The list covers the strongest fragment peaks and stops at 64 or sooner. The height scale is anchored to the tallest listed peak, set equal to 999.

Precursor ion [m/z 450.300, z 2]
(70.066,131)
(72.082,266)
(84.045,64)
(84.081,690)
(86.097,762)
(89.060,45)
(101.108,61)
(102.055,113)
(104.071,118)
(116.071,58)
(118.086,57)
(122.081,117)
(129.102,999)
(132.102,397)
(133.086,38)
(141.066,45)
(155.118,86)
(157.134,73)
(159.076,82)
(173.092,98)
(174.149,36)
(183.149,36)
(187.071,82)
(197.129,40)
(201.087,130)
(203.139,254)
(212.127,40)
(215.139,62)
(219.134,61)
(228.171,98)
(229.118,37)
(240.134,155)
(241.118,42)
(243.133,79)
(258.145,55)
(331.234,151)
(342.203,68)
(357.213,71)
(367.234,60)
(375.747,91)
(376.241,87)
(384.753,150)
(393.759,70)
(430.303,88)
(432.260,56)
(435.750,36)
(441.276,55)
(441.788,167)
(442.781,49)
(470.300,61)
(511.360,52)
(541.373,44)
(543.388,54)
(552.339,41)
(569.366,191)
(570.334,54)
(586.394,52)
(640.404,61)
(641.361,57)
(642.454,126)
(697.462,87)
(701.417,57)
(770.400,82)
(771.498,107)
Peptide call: KEVIVKAI
Chance of being right: 99%
Mods: none | Molecular formula: C42H78N10O11 | Calculated mass: 898.5852 Da | Intensity explained: 58% | Backbone bonds with an ion: 7 of 7 | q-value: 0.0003 | Source protein: Striatin-interacting protein 1 (STRIP1, Q5VSL9) | Location: 571-578 | Measured neutral mass: 898.585 Da | Order not shown by the fragments: none
Assigned peaks: [(72.082, "imm V"), (84.045, "imm E-H2O"), (84.081, "imm K-NH3"), (86.097, "imm L/I"), (101.108, "a1"), (102.055, "imm E"), (132.102, "y1"), (203.139, "y2"), (228.171, "internal VK"), (229.118, "internal EV"), (240.134, "b2-H2O"), (241.118, "b2-NH3"), (258.145, "b2"), (331.234, "y3"), (342.203, "internal EVI"), (357.213, "b3"), (375.747, "b7-H2O(2+)"), (376.241, "b7-NH3(2+)"), (384.753, "b7(2+)"), (430.303, "y4"), (441.788, "p-NH3(2+)"), (470.300, "b4"), (541.373, "a5"), (543.388, "y5"), (552.339, "b5-NH3"), (569.366, "b5"), (642.454, "y6"), (697.462, "b6"), (771.498, "y7")]

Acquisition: Taxonomy: Homo sapiens. Experimental condition: strain: HMy2.C1R transfected with HLA-B*40:02; material: B lymphoblastoid cells; extract: HLA class I-bound peptides (W6/32 immunoaffinity, acid elution). The peptides were not produced by a protease digestion step. Instrument = Q Exactive; fragmentation = HCD.